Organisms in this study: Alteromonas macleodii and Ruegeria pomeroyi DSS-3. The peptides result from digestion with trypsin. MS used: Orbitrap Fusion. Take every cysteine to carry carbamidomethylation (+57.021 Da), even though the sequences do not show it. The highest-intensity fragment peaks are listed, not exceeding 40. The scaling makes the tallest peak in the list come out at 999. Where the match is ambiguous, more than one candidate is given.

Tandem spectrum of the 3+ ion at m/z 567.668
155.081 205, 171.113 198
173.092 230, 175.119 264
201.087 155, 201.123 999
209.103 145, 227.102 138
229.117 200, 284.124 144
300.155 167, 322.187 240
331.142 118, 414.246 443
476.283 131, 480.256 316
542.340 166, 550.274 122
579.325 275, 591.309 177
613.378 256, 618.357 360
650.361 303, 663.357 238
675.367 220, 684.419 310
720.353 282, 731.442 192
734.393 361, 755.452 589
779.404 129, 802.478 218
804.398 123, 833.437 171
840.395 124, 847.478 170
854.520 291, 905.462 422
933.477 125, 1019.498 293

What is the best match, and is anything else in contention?
AIHAAAQALVAAAKPAAR [0.99]

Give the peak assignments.
y1 175.12, y4 414.25, y5 542.34, y6 613.38, y7 684.42, y8 755.45, y9 854.52, b3 322.19, b7 663.36, b8 734.39, b9 847.48